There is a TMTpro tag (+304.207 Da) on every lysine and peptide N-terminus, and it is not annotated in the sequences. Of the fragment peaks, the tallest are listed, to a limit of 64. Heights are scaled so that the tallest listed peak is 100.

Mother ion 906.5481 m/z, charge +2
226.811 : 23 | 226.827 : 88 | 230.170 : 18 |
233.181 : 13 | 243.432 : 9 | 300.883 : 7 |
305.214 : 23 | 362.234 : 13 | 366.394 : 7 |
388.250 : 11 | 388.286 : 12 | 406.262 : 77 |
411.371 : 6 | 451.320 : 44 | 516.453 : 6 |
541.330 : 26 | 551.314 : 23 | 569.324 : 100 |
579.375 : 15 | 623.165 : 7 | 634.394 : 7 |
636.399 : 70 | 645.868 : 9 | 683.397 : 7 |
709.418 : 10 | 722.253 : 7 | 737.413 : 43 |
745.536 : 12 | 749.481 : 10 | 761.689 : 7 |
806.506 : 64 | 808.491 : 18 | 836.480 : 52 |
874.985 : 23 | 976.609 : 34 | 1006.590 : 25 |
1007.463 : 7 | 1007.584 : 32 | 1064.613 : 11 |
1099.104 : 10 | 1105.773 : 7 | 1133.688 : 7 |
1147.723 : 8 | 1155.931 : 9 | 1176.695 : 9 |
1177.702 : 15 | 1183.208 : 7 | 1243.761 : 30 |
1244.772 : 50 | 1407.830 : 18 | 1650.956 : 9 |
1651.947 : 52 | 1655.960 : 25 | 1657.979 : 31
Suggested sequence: TYPAVAVGIGQK
ID confidence: fairly high, 85%
Lower-ranked matches: TYPAVAVGLGQK [very low, 15%]
The sequence fits with Ile and with Leu.
Modified residues: only the fixed ones; Monoisotopic mass: 1811.0802 Da; Mass error: +0.8 ppm; Intensity explained: 53%; Cleavages seen: 9 of 11; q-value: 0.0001; Observed mass: 1811.082 Da
Annotation, taking the likeliest candidate: 451.320 y1, 579.375 y2, 636.399 y3, 749.481 y4, 806.506 y5, 976.609 y7, 1243.761 y10, 406.262 b1, 569.324 b2, 737.413 b4, 836.480 b5, 1006.590 b7, 1176.695 b9, 551.314 b2-18, 541.330 a2, 709.418 a4, 808.491 a5, 305.214 whole tag

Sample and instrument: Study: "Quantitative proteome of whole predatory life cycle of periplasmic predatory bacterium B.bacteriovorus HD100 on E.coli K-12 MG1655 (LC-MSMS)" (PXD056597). Sample origin: Bdellovibrio bacteriovorus HD100. Sample details: strain: HD100 and K-12 MG1655; material: cell pellet; genotype: wild type; medium: Ca/HEPES buffer. Protease: trypsin. The spectra were recorded on Orbitrap Fusion Lumos.